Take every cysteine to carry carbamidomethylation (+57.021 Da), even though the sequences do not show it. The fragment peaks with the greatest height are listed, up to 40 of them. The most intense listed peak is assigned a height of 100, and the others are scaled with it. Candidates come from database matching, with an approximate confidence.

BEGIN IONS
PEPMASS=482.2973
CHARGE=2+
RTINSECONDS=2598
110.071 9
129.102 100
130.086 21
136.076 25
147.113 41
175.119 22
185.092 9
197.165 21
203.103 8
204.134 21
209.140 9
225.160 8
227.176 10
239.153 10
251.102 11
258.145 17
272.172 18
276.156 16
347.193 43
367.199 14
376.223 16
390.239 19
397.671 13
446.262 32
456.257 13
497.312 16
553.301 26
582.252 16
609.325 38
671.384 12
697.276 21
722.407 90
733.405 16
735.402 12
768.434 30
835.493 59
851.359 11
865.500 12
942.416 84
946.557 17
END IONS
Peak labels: y1 +K 147.113, y2 +E 276.156, y3 +A 347.193, y4 +V 446.262, y5 +Y 609.325, y6 +L 722.407, y7 +L 835.493, y1-H2O 129.102, y1-NH3 130.086, y2-H2O 258.145, b2-NH3 225.160, internal LYV 376.223, internal LLY 390.239, immonium Y 136.076
Likeliest peptide: KLLYVAEK [firm, 99%]
Mods: none | Formula: C46H78N10O12 | Calculated monoisotopic mass: 962.5801 Da | Precursor error: -0.0 ppm | Order not fixed by the main ion series: none

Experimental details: Sample details: organism: Cuerna striata; material: spermatostyles (pooled from several males); extract: SDS-PAGE gel slice, in-gel tryptic digest; fraction: gel slice 2. Digestion of the proteins employed trypsin. These spectra were measured on Orbitrap Fusion Lumos.